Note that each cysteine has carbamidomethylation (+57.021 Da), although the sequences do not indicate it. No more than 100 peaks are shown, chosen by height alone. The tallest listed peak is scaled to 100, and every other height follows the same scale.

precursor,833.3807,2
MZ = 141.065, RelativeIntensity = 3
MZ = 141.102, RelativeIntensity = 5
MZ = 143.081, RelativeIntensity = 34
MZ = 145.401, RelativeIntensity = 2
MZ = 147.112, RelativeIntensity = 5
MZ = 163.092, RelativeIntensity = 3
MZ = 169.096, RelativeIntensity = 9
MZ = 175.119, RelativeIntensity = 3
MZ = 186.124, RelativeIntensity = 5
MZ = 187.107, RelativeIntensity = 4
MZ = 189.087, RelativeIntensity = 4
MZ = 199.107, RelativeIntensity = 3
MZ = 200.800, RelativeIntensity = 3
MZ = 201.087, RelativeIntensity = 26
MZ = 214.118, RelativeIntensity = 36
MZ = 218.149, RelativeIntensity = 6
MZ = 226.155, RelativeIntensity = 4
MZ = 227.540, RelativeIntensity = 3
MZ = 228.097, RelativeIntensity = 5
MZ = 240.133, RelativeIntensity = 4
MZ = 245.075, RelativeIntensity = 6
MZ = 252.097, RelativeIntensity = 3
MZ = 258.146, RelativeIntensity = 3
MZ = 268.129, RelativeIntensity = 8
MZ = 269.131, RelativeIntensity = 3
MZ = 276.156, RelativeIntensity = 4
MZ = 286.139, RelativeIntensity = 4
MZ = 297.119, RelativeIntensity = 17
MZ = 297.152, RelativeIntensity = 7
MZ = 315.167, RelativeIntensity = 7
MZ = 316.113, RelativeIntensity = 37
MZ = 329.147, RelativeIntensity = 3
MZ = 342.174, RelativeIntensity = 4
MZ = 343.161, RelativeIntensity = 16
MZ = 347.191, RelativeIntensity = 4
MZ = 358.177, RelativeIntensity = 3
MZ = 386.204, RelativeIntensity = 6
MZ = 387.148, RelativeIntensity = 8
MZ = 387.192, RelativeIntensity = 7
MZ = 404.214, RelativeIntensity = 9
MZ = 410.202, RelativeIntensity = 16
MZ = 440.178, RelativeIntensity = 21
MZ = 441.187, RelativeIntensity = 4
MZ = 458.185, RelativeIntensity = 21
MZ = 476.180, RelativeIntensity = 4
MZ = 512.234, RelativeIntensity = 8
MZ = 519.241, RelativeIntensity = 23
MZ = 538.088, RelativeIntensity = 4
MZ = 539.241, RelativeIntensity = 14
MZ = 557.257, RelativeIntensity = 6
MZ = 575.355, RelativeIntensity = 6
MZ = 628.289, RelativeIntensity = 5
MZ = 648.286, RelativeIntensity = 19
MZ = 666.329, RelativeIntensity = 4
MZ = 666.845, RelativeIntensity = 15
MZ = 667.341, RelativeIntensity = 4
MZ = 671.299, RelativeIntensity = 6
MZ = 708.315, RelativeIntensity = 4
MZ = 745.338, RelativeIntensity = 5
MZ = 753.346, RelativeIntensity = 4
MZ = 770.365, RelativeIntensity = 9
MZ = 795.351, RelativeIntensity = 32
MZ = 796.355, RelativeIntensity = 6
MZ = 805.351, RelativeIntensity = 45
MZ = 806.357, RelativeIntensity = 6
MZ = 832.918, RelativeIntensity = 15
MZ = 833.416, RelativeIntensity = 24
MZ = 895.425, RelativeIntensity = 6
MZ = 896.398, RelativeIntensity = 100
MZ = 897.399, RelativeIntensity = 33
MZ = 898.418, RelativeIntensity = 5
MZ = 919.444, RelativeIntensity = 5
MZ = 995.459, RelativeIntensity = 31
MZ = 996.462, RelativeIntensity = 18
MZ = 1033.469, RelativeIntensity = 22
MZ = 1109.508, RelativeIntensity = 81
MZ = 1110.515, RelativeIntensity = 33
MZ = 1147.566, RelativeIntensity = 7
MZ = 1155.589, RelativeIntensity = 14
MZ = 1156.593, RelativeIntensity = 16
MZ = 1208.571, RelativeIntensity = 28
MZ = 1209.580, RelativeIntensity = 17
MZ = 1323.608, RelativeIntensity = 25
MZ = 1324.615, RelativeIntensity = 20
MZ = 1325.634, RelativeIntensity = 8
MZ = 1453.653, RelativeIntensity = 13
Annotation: b_2 (143.08), y_1 (147.11), a_3 (186.12), AE internal (201.09), b_3 (214.12), ED internal (245.08), y_2-H2O (258.15), y_2 (276.16), a_4 (315.17), AED internal (316.11), DVN internal (329.15), b_4 (343.16), y_3-H2O (386.20), AAED internal (387.15), y_3-NH3 (387.19), y_3 (404.21), b_5-H2O (440.18), b_5 (458.19), y_4 (519.24), b_6-H2O (539.24), b_6 (557.26), y_5 (648.29), b_7 (671.30), b_8-NH3 (753.35), b_8 (770.37), y_6 (795.35), y_6 iso1 (796.36), y_7 (896.40), y_7 iso1 (897.40), y_8 (995.46), y_8 iso1 (996.46), y_9 (1109.51), y_9 iso1 (1110.52), y_10 (1208.57), y_10 iso1 (1209.58), y_11 (1323.61), y_11 iso1 (1324.62)
Call: AAAEDVNVTFEDQQ[Deamidated]K
Est. probability: 98%
PTMs: deamidation on Q14
Calculated monoisotopic mass: 1664.7530 Da
Matched intensity: 67%
Bond coverage: 13 of 14
From protein: Prefoldin subunit 4 (PFDN4, Q9NQP4)
Organism: Homo sapiens
Measured neutral mass: 1664.747 Da
Stretches of unproven order: none

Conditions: Species of origin: Homo sapiens. The sample: strain: U2OS; material: whole cell lysate; method: SILAC (light vs heavy arginine), Q Exactive Top10 DDA. The peptides come from proteins digested with trypsin. These are HCD spectra.